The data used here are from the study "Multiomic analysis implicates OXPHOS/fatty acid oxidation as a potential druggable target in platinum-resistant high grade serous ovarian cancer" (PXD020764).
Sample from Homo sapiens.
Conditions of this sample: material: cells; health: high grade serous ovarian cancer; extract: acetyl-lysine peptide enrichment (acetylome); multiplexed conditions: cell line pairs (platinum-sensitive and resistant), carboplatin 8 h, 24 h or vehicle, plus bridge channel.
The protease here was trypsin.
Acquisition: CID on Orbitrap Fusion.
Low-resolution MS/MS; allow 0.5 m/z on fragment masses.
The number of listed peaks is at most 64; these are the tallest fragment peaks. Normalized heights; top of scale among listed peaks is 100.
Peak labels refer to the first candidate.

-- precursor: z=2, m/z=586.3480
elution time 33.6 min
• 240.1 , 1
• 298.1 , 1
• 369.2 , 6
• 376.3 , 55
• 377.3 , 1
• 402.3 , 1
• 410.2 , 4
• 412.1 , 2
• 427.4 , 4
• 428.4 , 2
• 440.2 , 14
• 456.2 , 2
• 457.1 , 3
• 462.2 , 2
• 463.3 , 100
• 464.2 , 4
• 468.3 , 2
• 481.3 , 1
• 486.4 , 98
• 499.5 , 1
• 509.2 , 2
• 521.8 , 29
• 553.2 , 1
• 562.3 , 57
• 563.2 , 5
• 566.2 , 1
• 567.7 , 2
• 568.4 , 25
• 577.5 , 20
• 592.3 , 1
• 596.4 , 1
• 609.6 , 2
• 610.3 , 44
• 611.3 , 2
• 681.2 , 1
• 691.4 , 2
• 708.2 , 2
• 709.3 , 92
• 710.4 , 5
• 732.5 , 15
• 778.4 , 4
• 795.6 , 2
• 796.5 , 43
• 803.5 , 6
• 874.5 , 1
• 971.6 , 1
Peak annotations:
376.3	y1
463.3	y2
562.3	y3
732.5	y4
803.5	y5
486.4	y7^2
521.8	y8^2
369.2	b4
440.2	b5
610.3	b6
709.3	b7
796.5	b8
778.4	b8-H2O
577.5	prec-H2O^2
377.3	y1 M+1
464.2	y2 M+1
563.2	y3 M+1
611.3	b6 M+1
710.4	b7 M+1
Candidate: (+42.01)-SAPAAK(+42.01)VSK(+229.16) 99%
Modifications: acetylation on the N-terminus, acetylation on K6 and a TMT 6/10/11-plex tag on K9; Formula: C49[13C]4H91N12[15N]O16; Precursor mass error: +0.3 ppm; Explained intensity: 90%; Backbone bonds with an ion: 7 of 8; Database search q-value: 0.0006; Source protein: Isoform 2 of Protein SET (SET, Q01105-2); Residues the ladder does not order: P3-A4